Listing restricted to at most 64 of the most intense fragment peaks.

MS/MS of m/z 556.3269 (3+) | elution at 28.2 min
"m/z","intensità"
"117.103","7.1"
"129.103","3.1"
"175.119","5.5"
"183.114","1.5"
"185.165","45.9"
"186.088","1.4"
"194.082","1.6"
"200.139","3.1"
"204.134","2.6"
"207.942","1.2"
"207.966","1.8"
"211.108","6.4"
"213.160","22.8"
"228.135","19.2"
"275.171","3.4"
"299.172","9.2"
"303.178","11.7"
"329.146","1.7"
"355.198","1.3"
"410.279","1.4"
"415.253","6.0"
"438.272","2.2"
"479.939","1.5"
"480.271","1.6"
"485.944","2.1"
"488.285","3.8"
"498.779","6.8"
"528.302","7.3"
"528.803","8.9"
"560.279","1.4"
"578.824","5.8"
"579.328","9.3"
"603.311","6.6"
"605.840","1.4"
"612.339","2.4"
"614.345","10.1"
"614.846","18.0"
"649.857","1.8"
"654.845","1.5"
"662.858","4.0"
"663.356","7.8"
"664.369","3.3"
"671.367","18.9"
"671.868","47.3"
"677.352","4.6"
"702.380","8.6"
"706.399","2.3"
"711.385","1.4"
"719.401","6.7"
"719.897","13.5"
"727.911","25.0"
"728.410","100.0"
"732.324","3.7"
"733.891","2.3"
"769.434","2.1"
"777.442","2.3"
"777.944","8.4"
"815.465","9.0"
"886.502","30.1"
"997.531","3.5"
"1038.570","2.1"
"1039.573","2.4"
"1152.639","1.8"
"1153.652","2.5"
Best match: IVLNATPEKRIEQR
Confidence in the match: weak, 50%
Lower-ranked matches: LVLNATPEKRIEQR - weak, 50%
Leucine and isoleucine cannot be told apart here.
Precursor neutral mass: 1665.959 Da
Peak assignments (top candidate): y1+ at 175.119; a2+ at 185.165; b2+ at 213.160; int(LNA) at 299.172; y2+ at 303.178; int(PEK) at 355.198; y6++ at 415.253; y8++ at 528.302; y8++ iso1 at 528.803; y9++ at 578.824; y10++ at 614.345; y11-NH3++ at 662.858; y11++ at 671.367; y12-NH3++ at 719.401; y12++ at 727.911; y13++ at 777.442; y8-NH3+ at 1038.570; y8-NH3+ iso1 at 1039.573

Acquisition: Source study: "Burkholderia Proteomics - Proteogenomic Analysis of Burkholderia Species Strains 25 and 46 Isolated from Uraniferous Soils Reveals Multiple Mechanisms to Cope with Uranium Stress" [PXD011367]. Sample: Burkholderia sp. H5.7(2011). Sample details: strain: SRS-46; genome: SAMN08567954; material: cells; treatment: uranyl nitrate; dose: 1000 µM uranium; time: 1 day; medium: 4 M medium with 0.04% yeast extract. The digesting enzyme was trypsin. Which instrument? Q Exactive.